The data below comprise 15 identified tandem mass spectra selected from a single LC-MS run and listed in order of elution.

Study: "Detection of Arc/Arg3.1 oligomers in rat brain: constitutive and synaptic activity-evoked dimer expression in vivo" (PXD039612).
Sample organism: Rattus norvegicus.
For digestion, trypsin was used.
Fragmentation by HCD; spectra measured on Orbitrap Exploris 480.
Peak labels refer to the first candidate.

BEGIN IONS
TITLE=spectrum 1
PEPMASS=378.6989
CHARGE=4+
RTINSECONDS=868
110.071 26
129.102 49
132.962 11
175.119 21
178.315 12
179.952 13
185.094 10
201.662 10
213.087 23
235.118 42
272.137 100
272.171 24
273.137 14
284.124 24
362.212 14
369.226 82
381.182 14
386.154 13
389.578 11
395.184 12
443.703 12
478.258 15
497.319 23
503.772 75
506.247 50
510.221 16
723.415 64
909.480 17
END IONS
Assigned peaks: 175.119 [y1 +R], 272.171 [y2 +P], 369.226 [y3 +P], 497.319 [y4 +K], 723.415 [y6 +PE], 362.212 [y6^2], 909.480 [y8 +GE], 503.772 [y9^2 +P], 272.137 [b2 +RD], 185.094 [b3^2 +P], 506.247 [b4 +H], 395.184 [b7^2 +PGE], 213.087 [int. DP], 235.118 [int. PH], 284.124 [int. PGE], 510.221 [int. PGEPE], 110.071 [Imm-H]
Shortlist: {"RDPHPGEPEKPPR": "firm"}
Modifications: none; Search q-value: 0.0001; Order not fixed by the main ion series: R1-D2, G6-E7, P8-E9

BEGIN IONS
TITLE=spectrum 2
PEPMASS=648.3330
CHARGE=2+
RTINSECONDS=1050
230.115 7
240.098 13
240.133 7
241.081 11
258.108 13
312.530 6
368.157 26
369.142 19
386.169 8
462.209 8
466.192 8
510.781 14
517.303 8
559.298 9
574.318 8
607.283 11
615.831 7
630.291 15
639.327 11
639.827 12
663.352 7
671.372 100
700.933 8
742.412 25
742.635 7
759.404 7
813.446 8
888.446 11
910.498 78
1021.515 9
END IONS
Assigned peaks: 517.303 [y5], 574.318 [y6 +G], 671.372 [y7 +P], 742.412 [y8 +A], 813.446 [y9 +A], 910.498 [y10 +P], 258.108 [b2 +QE], 386.169 [b3 +Q], 510.781 [y11-H2O^2], 240.098 [b2-H2O], 241.081 [b2-NH3], 368.157 [b3-H2O], 369.142 [b3-NH3], 466.192 [b4-NH3], 607.283 [b6-H2O], 230.115 [a2], 639.327 [precursor-H2O^2], 240.133 [int. PAA], 639.827 [precursor-H2O^2+i]
Shortlist: {"QEQPAAPGPATTK": "firm"}
Modifications: none; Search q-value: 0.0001; Order not fixed by the main ion series: Q1-E2, P9-K13

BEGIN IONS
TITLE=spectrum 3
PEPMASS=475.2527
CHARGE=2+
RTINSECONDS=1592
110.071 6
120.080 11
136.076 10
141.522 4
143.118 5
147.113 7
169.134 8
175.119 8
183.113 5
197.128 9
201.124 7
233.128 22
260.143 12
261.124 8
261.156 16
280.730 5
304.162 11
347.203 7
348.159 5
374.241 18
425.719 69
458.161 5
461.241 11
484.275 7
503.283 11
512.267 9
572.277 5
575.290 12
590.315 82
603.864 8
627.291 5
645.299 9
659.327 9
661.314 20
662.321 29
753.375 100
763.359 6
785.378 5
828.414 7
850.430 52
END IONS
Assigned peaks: 147.113 [y1 +K], 261.156 [y3 +GG], 374.241 [y4 +L], 503.283 [y5 +E], 590.315 [y6 +S], 753.375 [y7 +Y], 850.430 [y8 +P], 425.719 [y8^2], 197.128 [b2 +VP], 785.378 [b8-H2O], 169.134 [a2], 233.128 [int. PY-CO], 261.124 [int. PY], 136.076 [Imm-Y]
Shortlist: {"VPYSELGGK": "firm"}
Modifications: none; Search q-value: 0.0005; Order not fixed by the main ion series: none
Further peaks fit a co-eluting peptide: AVHGFFTSNNATR (3+), giving 175.119 [y1], 347.203 [y3], 575.290 [y5], 659.327 [b6], 662.321 [y6]

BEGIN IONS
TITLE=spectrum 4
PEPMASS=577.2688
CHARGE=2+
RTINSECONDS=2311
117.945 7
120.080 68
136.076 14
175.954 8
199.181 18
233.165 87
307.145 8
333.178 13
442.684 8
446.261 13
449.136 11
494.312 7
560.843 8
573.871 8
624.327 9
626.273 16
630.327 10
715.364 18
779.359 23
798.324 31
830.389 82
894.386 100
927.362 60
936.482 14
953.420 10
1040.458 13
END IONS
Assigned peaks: 626.273 [y5], 798.324 [y7 +GD], 927.362 [y8 +E], 1040.458 [y9 +L], 199.181 [a2], 120.080 [Imm-F]
Shortlist: {"LLEGDGC(cam)FSR": "good"}
Modifications: carbamidomethylation on C7; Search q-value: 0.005; Order not fixed by the main ion series: G4-D5, G6-R10
Further peaks fit a co-eluting peptide: FIDGEM(ox)LEGK (2+), giving 333.178 [y3], 446.261 [y4], 779.359 [y7], 894.386 [y8]

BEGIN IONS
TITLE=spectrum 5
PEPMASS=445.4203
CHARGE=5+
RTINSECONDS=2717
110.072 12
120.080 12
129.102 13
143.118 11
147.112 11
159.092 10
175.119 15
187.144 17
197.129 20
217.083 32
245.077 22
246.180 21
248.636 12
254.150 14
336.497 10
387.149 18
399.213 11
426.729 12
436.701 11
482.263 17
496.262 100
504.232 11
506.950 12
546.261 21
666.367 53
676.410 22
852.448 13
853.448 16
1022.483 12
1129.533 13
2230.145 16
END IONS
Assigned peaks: 175.119 [y1 +R], 399.213 [y3 +HS], 496.262 [y4 +P], 248.636 [y4^2], 666.367 [y6 +GL], 852.448 [y7 +W], 426.729 [y7^2], 245.077 [b2 +DE], 387.149 [b4 +AA], 217.083 [a2], 110.072 [Imm-H], 159.092 [Imm-W]
Shortlist: {"DEAAVAAGHHPDSLWGLPHSR": "good"}
Modifications: none; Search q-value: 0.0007; Order not fixed by the main ion series: D1-E2, V5-L14, G16-L17, H19-S20

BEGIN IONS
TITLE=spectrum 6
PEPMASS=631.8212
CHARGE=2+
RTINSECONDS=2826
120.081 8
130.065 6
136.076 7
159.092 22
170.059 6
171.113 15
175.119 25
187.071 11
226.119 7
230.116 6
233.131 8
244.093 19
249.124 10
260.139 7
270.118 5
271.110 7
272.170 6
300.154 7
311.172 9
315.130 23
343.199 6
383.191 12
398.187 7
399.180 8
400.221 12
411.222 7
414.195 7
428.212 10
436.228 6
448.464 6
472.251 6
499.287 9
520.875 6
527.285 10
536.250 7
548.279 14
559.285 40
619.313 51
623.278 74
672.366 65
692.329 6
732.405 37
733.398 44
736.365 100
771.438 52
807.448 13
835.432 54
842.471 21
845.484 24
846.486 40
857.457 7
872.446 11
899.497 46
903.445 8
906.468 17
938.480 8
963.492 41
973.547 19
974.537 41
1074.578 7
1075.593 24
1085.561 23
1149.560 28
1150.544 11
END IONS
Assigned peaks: 175.119 [y1 +R], 536.250 [y4 +M(ox)VD], 623.278 [y5 +S], 736.365 [y6 +L], 835.432 [y7 +V], 906.468 [y8 +A], 963.492 [y9 +G], 1149.560 [y11 +GE], 171.113 [b2 +LG], 300.154 [b3 +E], 428.212 [b5 +GA], 527.285 [b6 +V], 472.251 [y4-CH4SO], 559.285 [y5-CH4SO], 672.366 [y6-CH4SO], 771.438 [y7-CH4SO], 842.471 [y8-CH4SO], 899.497 [y9-CH4SO], 1085.561 [y11-CH4SO], 400.221 [a5], 499.287 [a6], 244.093 [int. GEG], 315.130 [int. GEGA]
Shortlist: {"LGEGAVLSM(ox)VDR": "firm"}
Modifications: oxidation on M9; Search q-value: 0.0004; Order not fixed by the main ion series: M9-D11
Further peaks fit a co-eluting peptide: WTQLLANSATR (2+), giving 548.279 [y5], 619.313 [y6], 845.484 [y8], 973.547 [y9]

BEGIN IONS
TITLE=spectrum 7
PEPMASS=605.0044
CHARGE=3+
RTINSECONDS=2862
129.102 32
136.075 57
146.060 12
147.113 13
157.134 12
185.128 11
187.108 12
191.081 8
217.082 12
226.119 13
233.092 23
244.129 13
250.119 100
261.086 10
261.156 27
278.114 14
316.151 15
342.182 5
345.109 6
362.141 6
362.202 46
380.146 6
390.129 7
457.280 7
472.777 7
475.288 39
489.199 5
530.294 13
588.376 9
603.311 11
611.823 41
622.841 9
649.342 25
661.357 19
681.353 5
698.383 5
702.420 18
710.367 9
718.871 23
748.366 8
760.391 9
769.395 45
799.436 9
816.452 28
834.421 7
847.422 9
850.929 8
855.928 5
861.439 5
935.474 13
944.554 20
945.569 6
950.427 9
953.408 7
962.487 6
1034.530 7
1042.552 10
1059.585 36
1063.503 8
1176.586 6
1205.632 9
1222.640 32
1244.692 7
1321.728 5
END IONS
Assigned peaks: 147.113 [y1 +K], 649.342 [y7], 834.421 [y9 +GQ], 935.474 [y10 +T], 1034.530 [y11 +V], 622.841 [y13^2 +PL], 185.128 [b2 +AI], 129.102 [y1-H2O], 187.108 [y2-NH3], 157.134 [a2]
Shortlist: {"AILAEAPLVTGQPGPGHGK": "good"}
Modifications: none; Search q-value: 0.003; Order not fixed by the main ion series: A1-I2, L3-A6, P7-L8, G11-Q12, P13-G18

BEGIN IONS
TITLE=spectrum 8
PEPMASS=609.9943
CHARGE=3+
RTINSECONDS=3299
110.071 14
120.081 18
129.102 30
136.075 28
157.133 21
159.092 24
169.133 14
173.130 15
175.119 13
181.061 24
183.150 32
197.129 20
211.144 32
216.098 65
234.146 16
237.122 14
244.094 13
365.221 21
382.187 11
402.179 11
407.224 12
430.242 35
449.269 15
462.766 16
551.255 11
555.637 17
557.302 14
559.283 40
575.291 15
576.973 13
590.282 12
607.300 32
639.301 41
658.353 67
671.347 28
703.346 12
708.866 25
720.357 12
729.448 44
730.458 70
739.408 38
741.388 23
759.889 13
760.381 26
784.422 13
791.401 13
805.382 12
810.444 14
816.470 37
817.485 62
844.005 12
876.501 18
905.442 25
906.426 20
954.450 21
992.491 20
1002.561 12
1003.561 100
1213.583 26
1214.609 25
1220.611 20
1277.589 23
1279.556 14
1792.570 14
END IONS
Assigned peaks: 175.119 [y1 +R], 430.242 [y4 +ASP], 559.283 [y5 +E], 658.353 [y6 +V], 805.382 [y7 +M(ox)], 1277.589 [y11], 639.301 [y11^2], 703.346 [y12^2 +K], 759.889 [y13^2 +L], 576.973 [y15^3 +PI], 197.129 [b2 +VP], 741.388 [y7-CH4SO], 1213.583 [y11-CH4SO], 607.300 [y11-CH4SO^2], 671.347 [y12-CH4SO^2], 169.133 [a2]
Shortlist: {"VPILKPM(ox)DLM(ox)VEASPR": "firm"}
Modifications: oxidation on M7 and oxidation on M10; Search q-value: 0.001; Order not fixed by the main ion series: P6-L9, A13-P15

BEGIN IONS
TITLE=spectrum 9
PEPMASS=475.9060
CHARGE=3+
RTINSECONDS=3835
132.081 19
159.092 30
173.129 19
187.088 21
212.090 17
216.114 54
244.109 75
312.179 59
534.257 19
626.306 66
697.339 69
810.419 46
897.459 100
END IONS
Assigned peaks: 312.179 [y2 +HR], 626.306 [y5 +AQD], 697.339 [y6 +A], 810.419 [y7 +L], 897.459 [y8 +S], 244.109 [b2 +GW], 216.114 [a2], 159.092 [Imm-W]
Shortlist: {"GWVWSLAAQDHR": "firm"}
Modifications: none; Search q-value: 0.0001; Order not fixed by the main ion series: G1-W2, V3-W4, A8-D10, H11-R12

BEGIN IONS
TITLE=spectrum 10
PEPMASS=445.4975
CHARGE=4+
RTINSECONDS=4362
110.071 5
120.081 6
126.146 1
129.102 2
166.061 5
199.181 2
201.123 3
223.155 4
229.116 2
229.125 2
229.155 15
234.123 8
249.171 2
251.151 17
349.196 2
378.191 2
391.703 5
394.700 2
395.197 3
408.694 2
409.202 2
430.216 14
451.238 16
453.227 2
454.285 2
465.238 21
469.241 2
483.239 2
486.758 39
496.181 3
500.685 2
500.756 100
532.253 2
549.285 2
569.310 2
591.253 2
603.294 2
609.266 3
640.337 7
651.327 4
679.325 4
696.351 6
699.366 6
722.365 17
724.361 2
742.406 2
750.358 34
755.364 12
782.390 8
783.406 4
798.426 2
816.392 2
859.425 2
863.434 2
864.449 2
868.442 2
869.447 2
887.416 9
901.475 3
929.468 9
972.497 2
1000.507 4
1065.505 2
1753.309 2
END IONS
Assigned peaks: 454.285 [y4], 569.310 [y5 +D], 640.337 [y6 +A], 755.364 [y7 +D], 378.191 [y7^2], 868.442 [y8 +L], 229.116 [b2 +DL], 699.366 [b6], 798.426 [b7 +V], 129.102 [y1-H2O], 201.123 [a2], 110.071 [Imm-H]
Shortlist: {"DLKLDNVLLDADGHIK": "good"}
Modifications: none; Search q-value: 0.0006; Order not fixed by the main ion series: D1-L2, K3-N6, G13-K16

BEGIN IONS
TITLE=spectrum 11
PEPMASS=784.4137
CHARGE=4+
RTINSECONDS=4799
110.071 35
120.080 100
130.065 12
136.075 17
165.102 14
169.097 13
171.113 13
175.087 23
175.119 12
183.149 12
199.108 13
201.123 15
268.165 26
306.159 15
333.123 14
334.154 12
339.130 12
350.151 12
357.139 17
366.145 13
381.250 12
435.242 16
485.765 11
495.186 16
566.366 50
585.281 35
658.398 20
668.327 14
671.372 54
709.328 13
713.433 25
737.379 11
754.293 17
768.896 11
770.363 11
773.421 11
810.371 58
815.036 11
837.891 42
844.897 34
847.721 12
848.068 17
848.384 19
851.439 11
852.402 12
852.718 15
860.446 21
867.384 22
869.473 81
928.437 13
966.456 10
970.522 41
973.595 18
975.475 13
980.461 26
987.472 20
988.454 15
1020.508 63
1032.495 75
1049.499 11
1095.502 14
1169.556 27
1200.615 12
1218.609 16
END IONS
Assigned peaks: 671.372 [y6], 869.473 [y8 +PT], 435.242 [y8^2], 970.522 [y9 +T], 485.765 [y9^2], 768.896 [y15^2], 709.328 [b7], 810.371 [b8 +T], 1020.508 [b10 +PL], 1218.609 [b12 +PT], 1200.615 [b12-H2O], 268.165 [int. PAV], 357.139 [int. PGDS], 381.250 [int. PAVL], 110.071 [Imm-H]
Shortlist: {"GDLSQHATPLPTPAVLPGDSPITPTPEQIGK": "good"}
Modifications: none; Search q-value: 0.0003; Order not fixed by the main ion series: G1-A7, P9-L10, P11-T12, P13-L16, P17-I22, P24-T25, P26-K31

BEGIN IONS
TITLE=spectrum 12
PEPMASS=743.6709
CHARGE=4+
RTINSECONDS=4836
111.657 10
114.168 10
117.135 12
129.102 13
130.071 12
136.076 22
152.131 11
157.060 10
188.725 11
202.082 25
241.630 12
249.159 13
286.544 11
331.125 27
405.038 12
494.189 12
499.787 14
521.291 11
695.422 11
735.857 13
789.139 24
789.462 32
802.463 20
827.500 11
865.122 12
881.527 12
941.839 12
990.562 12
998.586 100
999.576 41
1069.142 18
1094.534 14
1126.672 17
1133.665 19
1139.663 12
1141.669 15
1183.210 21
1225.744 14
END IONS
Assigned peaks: 802.463 [y6], 998.586 [y8 +PV], 499.787 [y8^2], 1126.672 [y9 +K], 1225.744 [y10 +V], 1069.142 [y18^2], 1133.665 [y19^2 +E], 1183.210 [y20^2 +V], 789.139 [y20^3], 202.082 [b2 +NS], 331.125 [b3 +E], 494.189 [b4 +Y], 136.076 [Imm-Y]
Shortlist: {"NSEYLVENALHLHLIVKPVYHTLIR": "good"}
Modifications: none; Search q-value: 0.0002; Order not fixed by the main ion series: N1-S2, N8-I15, P18-V19, Y20-R25

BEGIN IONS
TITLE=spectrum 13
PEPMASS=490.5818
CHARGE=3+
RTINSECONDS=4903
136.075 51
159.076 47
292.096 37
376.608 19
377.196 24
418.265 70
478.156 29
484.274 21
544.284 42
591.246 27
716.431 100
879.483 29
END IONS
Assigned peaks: 418.265 [y4], 716.431 [y7 +NLA], 879.483 [y8 +Y], 478.156 [b5], 591.246 [b6 +L], 159.076 [a2], 292.096 [int. SGM(ox)], 136.075 [Imm-Y]
Shortlist: {"DASGM(ox)LYNLASAIK": "good"}
Modifications: oxidation on M5; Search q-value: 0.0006; Order not fixed by the main ion series: D1-M5, N8-A10, S11-K14

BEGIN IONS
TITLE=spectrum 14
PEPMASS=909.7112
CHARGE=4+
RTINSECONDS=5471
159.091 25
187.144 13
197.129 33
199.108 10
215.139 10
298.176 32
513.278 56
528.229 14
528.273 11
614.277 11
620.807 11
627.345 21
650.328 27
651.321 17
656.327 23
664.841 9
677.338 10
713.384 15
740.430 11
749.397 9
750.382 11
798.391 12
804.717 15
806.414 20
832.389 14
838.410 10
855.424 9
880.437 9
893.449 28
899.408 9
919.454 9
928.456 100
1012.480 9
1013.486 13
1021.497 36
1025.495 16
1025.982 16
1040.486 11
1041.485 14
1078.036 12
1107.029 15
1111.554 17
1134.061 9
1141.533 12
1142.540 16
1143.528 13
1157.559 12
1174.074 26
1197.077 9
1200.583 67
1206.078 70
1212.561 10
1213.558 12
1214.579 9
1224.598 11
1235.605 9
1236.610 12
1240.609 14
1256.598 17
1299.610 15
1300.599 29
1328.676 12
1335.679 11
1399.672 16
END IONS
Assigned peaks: 513.278 [y5], 713.384 [y7 +SL], 1200.583 [y12], 1328.676 [y13 +K], 664.841 [y13^2], 928.456 [y18^2], 1021.497 [y19^2 +W], 1078.036 [y20^2 +L], 528.273 [b6], 627.345 [b7 +V], 740.430 [b8 +L], 1240.609 [b12], 656.327 [y13-NH3^2], 919.454 [y18-H2O^2], 1012.480 [y19-H2O^2], 1335.679 [b13-H2O], 298.176 [int. SLP], 528.229 [int. PSDLD], 159.091 [Imm-W]
Shortlist: {"TAGAQVVLNEQELQLWPSDLDKPSSSESLPPGSR": "good"}
Modifications: none; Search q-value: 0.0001; Order not fixed by the main ion series: T1-V6, N9-E12, L13-Q14, P17-D21, P23-E27, S28-L29, P30-R34
Further peaks fit a co-eluting peptide: LTTPTYGDLNHLVSATM(ox)SGVTTC(cam)LR (3+), giving 215.139 [b2], 650.328 [y5], 749.397 [y6], 806.414 [y7], 893.449 [y8], 1040.486 [y9], 1141.533 [y10], 1212.561 [y11]

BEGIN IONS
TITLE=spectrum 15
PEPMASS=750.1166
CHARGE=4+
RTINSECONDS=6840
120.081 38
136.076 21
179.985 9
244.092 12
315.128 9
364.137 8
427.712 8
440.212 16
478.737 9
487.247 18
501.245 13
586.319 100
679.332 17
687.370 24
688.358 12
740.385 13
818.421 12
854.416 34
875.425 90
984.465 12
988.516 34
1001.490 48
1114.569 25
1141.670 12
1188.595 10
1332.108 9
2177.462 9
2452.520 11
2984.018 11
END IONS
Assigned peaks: 586.319 [y6], 687.370 [y7 +T], 818.421 [y8 +M], 875.425 [y9 +G], 988.516 [y10 +L], 740.385 [b7], 854.416 [b8 +N], 427.712 [b8^2], 1001.490 [b9 +F], 501.245 [b9^2], 1114.569 [b10 +I], 679.332 [b12^2 +NE], 984.465 [b9-NH3], 244.092 [int. EN], 315.128 [int. NEA], 440.212 [int. PGLGD], 120.081 [Imm-F], 136.076 [Imm-Y]
Shortlist: {"GVFHGIENFINEASYMSILGMTPGLGDK": "good"}
Modifications: none; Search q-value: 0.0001; Order not fixed by the main ion series: G1-E7, N11-E12, A13-I18, P23-K28